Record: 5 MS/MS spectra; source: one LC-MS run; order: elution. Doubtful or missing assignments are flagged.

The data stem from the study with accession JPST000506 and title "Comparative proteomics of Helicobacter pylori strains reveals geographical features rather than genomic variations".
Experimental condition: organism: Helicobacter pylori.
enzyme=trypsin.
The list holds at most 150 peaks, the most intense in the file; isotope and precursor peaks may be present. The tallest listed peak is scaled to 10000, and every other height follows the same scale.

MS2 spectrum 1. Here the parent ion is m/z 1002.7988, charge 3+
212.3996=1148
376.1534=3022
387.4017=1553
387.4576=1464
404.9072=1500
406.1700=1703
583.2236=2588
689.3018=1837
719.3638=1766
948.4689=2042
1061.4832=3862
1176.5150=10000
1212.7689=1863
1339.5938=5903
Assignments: 376.1534 (b3), 719.3638 (y6), 1061.4832 (y9), 1176.5150 (y10), 1339.5938 (y11)
Top hit: DLM(ox)LQNQIFSFVSQYDNNNQDESLK 60%

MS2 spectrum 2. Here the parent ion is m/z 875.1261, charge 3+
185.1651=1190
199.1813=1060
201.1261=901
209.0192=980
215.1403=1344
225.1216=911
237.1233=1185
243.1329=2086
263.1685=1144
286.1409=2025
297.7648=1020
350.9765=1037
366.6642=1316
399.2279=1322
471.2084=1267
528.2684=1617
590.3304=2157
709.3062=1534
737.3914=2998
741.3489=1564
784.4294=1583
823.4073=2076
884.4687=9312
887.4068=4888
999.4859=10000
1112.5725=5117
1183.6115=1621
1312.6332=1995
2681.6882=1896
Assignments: 215.1403 (internal IE-CO), 225.1216 (internal IE-H2O), 243.1329 (internal IE), 286.1409 (b3), 399.2279 (b4), 528.2684 (b5), 590.3304 (y5), 737.3914 (y6), 884.4687 (y7), 999.4859 (y8), 1112.5725 (y9), 1183.6115 (y10), 1312.6332 (y11)
Top hit: GDIIEISGLEGKVEALDFFNTSLR 90%
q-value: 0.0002
Order not fixed by the main ion series: G1-I3, I6-V13, N20-R24

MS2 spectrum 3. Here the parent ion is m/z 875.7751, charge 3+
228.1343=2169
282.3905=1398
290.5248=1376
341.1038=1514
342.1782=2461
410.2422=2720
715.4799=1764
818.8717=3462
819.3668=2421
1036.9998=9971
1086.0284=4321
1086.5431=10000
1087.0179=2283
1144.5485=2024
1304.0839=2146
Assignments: 228.1343 (b3), 342.1782 (b4), 1086.0284 (y18++)
Top hit: VGANLVTYGVGTDFLYNFFERSR 60%

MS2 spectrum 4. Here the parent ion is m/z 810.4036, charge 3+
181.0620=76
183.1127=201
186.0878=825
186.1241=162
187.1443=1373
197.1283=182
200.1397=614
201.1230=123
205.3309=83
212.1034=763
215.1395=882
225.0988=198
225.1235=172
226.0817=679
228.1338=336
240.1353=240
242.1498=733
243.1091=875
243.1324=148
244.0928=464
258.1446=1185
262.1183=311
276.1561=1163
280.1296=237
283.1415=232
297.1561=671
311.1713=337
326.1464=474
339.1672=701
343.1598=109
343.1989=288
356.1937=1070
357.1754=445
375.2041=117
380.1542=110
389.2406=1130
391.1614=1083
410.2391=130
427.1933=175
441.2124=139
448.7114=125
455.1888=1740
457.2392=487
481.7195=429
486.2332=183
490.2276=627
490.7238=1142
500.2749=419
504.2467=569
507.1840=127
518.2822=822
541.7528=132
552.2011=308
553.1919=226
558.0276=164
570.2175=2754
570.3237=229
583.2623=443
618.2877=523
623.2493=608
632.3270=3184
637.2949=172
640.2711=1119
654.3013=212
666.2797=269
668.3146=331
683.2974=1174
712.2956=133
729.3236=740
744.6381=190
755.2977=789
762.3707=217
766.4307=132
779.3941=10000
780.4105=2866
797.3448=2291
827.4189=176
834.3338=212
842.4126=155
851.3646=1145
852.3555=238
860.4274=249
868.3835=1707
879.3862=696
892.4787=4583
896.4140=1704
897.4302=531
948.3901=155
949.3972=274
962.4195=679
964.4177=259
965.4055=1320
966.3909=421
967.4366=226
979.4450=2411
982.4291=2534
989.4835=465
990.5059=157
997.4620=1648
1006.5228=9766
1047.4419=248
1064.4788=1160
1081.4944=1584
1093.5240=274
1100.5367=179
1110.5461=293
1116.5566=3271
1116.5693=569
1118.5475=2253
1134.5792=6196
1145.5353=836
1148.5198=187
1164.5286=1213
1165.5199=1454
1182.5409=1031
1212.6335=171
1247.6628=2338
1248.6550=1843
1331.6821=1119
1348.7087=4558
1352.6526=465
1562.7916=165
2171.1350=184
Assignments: 183.1127 (internal VT-H2O), 186.0878 (b2), 187.1443 (internal TL-CO), 197.1283 (internal TL-H2O), 200.1397 (internal LN-CO), 201.1230 (internal VT), 212.1034 (internal PN), 215.1395 (internal TL), 225.1235 (internal EI-H2O), 226.0817 (internal NE-H2O), 228.1338 (internal LN), 242.1498 (internal LQ), 243.1091 (internal QN), 243.1324 (internal EI), 244.0928 (internal NE), 258.1446 (y2-H2O), 262.1183 (internal FN), 276.1561 (y2), 283.1415 (b3), 326.1464 (internal PNN), 339.1672 (internal NEI-H2O), 343.1598 (internal DLN), 343.1989 (internal TLQ), 356.1937 (internal LQN), 357.1754 (internal NEI), 375.2041 (internal NIF), 380.1542 (b4-NH3), 389.2406 (y3), 391.1614 (internal FNE), 455.1888 (internal PNNE), 457.2392 (internal TLQN), 500.2749 (y4-H2O), 504.2467 (internal IFNE), 518.2822 (y4), 570.2175 (internal PNNED), 623.2493 (b6-NH3), 632.3270 (y5), 640.2711 (b6), 683.2974 (internal PNNEDL), 755.2977 (b7), 762.3707 (y6-NH3), 779.3941 (y6), 868.3835 (b8), 892.4787 (y7), 964.4177 (b9-H2O), 965.4055 (b9-NH3), 982.4291 (b9), 1006.5228 (y8), 1081.4944 (b10), 1116.5693 (y9-H2O), 1134.5792 (y9), 1164.5286 (b11-H2O), 1165.5199 (b11-NH3), 1182.5409 (b11), 1247.6628 (y10), 1331.6821 (y11-NH3), 1348.7087 (y11)
Top hit: NAPNNEDLNVTLQNIFNEIEK 99%
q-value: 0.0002
Order not fixed by the main ion series: N1-A2, N4-E6, E20-K21

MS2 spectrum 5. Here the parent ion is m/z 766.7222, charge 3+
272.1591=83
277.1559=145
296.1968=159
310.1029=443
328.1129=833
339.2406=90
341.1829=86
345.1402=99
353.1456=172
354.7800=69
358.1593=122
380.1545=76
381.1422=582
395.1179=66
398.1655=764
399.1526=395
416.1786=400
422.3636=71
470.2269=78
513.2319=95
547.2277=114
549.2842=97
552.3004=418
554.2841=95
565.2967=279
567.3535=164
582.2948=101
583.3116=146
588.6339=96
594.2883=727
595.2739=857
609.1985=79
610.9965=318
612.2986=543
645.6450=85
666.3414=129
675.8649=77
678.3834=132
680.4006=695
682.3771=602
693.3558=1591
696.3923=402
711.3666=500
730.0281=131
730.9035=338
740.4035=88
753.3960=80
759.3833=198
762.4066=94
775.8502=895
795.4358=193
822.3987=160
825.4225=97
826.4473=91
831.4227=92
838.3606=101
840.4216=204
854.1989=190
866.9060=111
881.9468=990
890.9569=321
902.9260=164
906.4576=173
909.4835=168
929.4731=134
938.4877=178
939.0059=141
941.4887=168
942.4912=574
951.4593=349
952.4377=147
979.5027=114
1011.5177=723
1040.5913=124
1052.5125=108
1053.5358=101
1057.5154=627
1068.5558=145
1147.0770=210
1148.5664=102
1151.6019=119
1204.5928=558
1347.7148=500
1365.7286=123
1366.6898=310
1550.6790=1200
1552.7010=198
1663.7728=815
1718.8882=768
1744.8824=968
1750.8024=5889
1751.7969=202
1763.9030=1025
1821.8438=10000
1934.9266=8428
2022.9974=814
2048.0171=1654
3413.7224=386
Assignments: 277.1559 (b2), 902.9260 (b15++), 909.4835 (y15++), 1011.5177 (y8), 1148.5664 (y9), 1718.8882 (y14)
Top hit: LYGM(ox)VTLDQIHEIM(ox)QTFVK 90%
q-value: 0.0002
Protein match: 3-dehydroquinate dehydratase (aroQ, Q48255)
Protein positions: 21-39
Taxon: Helicobacter pylori
Order not fixed by the main ion series: L1-Y2, G3-M4, T6-I10, E12-Q15, T16-K19